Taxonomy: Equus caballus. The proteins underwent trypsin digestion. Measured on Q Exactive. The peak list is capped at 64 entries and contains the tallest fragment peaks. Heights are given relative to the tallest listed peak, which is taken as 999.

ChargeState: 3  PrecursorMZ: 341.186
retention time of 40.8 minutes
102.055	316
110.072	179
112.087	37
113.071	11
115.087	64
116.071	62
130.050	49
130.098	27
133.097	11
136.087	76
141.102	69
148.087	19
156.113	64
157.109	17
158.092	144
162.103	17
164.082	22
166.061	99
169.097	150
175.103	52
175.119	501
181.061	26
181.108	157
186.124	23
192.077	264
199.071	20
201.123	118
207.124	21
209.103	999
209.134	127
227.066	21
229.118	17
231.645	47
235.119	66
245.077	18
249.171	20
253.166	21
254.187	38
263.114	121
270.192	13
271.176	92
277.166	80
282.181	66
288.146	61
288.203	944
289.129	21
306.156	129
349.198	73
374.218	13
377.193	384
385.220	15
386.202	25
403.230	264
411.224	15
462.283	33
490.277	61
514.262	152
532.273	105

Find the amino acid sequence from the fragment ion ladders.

Given a precursor m/z of 341.186 and a charge of 3+, the neutral mass equals 1020.536 Da.

y series, C-terminal end first, starting from the mass of water plus a proton (19.018):
y1 175.119: +156.101 = R
y2 288.203: +113.084 = L/I
y3 403.230: +115.027 = D
y4 532.273: +129.043 = E
Last y ion to whole peptide (MH+): 489.27 = an unresolved gap

b-ion ladder, read starting at the N-terminus, from a single proton (1.007):
b2 209.103: +208.096 = a gap that could be A + H
b3 306.156: +97.053 = P
b4 377.193: +71.037 = A
b5 490.277: +113.084 = L/I

So far the sequence reads [208.096]PALEDLR, with masses in place of the unread parts. L = Leu or Ile.

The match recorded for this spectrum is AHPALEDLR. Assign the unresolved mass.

208.096 = AH (calculated 208.096)
The whole peptide comes to 1020.535 Da, against 1020.536 measured.

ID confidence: 0.99
Fragment assignments:
b2	209.103
y2	288.203
y1	175.119
b4	377.193
imm(E)	102.055
y3	403.230
imm(H)	110.072
a2	181.108
y4-18	514.262
internal PA	169.097
y1-17	158.092
b3	306.156
internal DL-28	201.123
y4	532.273
y2-17	271.176
a4	349.198
internal PA-28	141.102
internal PAL	282.181
internal HP	235.119
b5	490.277
b3-18	288.146
imm(R-17)	112.087
a5	462.283
y3-17	386.202
internal ED-18	227.066
internal HP-28	207.124
internal ED	245.077
y1-18	157.109
internal DL	229.118
internal PALE	411.224
y3-18	385.220
y2-18	270.192